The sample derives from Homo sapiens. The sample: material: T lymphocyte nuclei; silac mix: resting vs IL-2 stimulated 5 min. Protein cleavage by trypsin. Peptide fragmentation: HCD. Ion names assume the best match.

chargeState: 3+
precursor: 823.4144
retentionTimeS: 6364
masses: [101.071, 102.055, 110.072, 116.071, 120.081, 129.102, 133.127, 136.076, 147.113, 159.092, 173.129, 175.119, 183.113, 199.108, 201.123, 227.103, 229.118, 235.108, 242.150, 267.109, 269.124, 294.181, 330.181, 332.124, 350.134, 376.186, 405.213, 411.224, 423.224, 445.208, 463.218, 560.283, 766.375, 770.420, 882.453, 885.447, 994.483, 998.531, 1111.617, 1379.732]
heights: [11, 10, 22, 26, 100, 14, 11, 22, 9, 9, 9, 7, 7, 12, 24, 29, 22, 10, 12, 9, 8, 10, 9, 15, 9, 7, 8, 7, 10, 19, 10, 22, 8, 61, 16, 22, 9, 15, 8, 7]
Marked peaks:
y1: 147.113
y2: 294.181
y3: 423.224
y4: 560.283
y6: 770.420
y7: 885.447
y8: 998.531
y9: 1111.617
y12: 1379.732
y16++: 882.453
b2: 229.118
b3: 376.186
b4: 463.218
y1-H2O: 129.102
y3-H2O: 405.213
b4-H2O: 445.208
a2: 201.123
internal Q(deam)P-CO: 199.108
internal Q(deam)P: 227.103
internal FS: 235.108
internal HE: 267.109
internal PGN: 269.124
internal DFS-H2O: 332.124
internal DFS: 350.134
Imm-E: 102.055
Imm-H: 110.072
Imm-F: 120.081
Top candidate: LDFSLQ(deam)PETGPGNLIDPIHEFK
ID confidence: probable
Other possibilities: LDFSLQPETGPGNLIDPIHEFK picked at isotope +1 (outside chance)
Explained intensity: 78%
Protein match: Sterile alpha motif domain-containing protein 9 (SAMD9, Q5K651)
Protein positions: 177-198
Precursor neutral mass: 2467.221 Da
Order not shown by the fragments: L1-D2, L5-Q6, P7-G10, P11-N13, P17-I18